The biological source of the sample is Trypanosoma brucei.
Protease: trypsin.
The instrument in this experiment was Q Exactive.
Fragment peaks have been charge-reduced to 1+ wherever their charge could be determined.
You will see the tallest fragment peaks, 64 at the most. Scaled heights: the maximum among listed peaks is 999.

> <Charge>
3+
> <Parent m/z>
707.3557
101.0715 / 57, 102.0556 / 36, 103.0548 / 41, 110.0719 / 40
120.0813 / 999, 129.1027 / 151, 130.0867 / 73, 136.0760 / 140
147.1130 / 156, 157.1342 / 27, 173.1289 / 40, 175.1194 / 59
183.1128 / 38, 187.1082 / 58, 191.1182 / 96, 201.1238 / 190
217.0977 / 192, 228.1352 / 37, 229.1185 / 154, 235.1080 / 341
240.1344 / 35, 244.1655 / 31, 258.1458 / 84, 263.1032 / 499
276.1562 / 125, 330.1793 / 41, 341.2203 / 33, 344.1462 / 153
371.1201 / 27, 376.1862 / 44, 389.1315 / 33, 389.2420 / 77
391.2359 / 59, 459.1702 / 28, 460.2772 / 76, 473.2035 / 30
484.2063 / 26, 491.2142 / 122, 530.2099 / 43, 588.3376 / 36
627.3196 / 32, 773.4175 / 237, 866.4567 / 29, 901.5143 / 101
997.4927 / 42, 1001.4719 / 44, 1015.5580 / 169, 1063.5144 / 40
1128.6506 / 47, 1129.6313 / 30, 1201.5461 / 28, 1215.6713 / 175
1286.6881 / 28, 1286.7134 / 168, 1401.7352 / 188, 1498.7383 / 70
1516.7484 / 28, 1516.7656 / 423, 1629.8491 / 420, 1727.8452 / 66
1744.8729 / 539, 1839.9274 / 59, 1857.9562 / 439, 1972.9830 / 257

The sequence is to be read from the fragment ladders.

Precursor record: m/z 707.3557 | charge 3+ | neutral mass 2119.045 Da.

y series (read from the C-terminus; start 19.018, water plus a proton):
y1 147.1130: +128.0952 = K
y2 276.1562: +129.0432 = E
y3 389.2420: +113.0858 = L/I
y4 460.2772: +71.0352 = A
y5 588.3376: +128.0604 = Q
y7 773.4175: +185.0799 = perhaps A + N, or G + Q (order unknown)
y8 901.5143: +128.0968 = K
y9 1015.5580: +114.0437 = N
y10 1128.6506: +113.0926 = L/I
y11 1215.6713: +87.0207 = S
y12 1286.7134: +71.0421 = A
y13 1401.7352: +115.0218 = D
y14 1516.7656: +115.0304 = D
y15 1629.8491: +113.0835 = L/I
y16 1744.8729: +115.0238 = D
y17 1857.9562: +113.0833 = L/I
y18 1972.9830: +115.0268 = D
Gap from the last y ion to MH+: 147.07 = F

The b ladder begins at 1.007 (a proton) and is read from the N-terminus:
b2 263.1032: +262.0959 = perhaps D + F, or M + M (order unknown)
b3 376.1862: +113.0830 = L/I
b4 491.2142: +115.0280 = D

Result: FDLDLDDASLNK[gap 185.0799]QALEK, incomplete where a mass is shown. I and L are not distinguished.

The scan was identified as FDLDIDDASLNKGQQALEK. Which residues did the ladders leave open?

GQ weighs 185.080, for the gap of 185.0799.
The peptide's calculated mass is 2119.043 Da.

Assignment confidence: very high, 99%
Assignments: imm(Q) 101.0715, imm(E) 102.0556, imm(F) 120.0813, y1-H2O 129.1027, y1-NH3 130.0867, y1 147.1130, internal SL-CO 173.1289, internal SL-H2O 183.1128, internal SL 201.1238, internal LN 228.1352, internal DL 229.1185, a2 235.1080, y2-H2O 258.1458, b2 263.1032, y2 276.1562, internal DLD 344.1462, b3 376.1862, internal DDAS 389.1315, y3 389.2420, internal DIDD 459.1702, y4 460.2772, b4-H2O 473.2035, b4 491.2142, y5 588.3376, y7 773.4175, y8 901.5143, y9 1015.5580, y10 1128.6506, b11-H2O 1201.5461, y11 1215.6713, y12 1286.7134, y13 1401.7352, y14 1516.7656, y15 1629.8491, y16-NH3 1727.8452, y16 1744.8729, y17 1857.9562, y18 1972.9830